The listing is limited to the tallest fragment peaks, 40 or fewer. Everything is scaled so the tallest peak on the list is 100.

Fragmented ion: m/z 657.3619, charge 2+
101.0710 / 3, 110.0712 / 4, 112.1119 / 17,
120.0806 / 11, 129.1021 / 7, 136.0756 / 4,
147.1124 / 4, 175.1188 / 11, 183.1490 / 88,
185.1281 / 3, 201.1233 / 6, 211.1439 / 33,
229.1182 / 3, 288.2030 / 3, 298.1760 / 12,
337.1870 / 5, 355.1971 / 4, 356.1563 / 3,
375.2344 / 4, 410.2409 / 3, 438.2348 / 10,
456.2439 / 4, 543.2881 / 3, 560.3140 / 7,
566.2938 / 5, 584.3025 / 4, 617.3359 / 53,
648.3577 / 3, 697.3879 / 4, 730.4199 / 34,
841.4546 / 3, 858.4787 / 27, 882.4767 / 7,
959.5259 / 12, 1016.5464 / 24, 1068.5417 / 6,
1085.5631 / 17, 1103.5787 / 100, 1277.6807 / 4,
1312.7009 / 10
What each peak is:
m/z 175.1188: y1
m/z 288.2030: y2
m/z 375.2344: y3
m/z 560.3140: y5
m/z 617.3359: y6
m/z 730.4199: y7
m/z 858.4787: y8
m/z 959.5259: y9
m/z 1016.5464: y10
m/z 1103.5787: y11
m/z 211.1439: b2
m/z 298.1760: b3
m/z 355.1971: b4
m/z 456.2439: b5
m/z 584.3025: b6
m/z 697.3879: b7
m/z 543.2881: y5-NH3
m/z 841.4546: y8-NH3
m/z 1085.5631: y11-H2O
m/z 337.1870: b4-H2O
m/z 438.2348: b5-H2O
m/z 566.2938: b6-H2O
m/z 183.1490: a2
m/z 648.3577: precursor-H2O++
m/z 201.1233: internal LS
m/z 101.0710: immonium Q
Ranked matches:
1. [Delta:H(2)C(2)]-ALSGTQLGGQSIR | 85%
Mods: an acetaldehyde adduct on the N-terminus
Calculated mass: 1312.7099 Da
Mass error: -0.5 ppm
Cleavages seen: 10 of 12
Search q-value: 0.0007
Neutral mass: 1312.709 Da

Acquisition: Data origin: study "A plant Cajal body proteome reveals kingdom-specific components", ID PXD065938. The sample is from Nicotiana benthamiana. Conditions of this sample: material: leaf nuclear fractions and isolated Cajal bodies; extract: fluorescence-activated sorted nuclei and particles, crosslink reversed; method: label-free, Orbitrap Exploris 480, top20 HCD; pooled peak list. The digestion used trypsin. These are deconvoluted peaks, so an ion of higher charge, the precursor included, can appear at its 1+ m/z.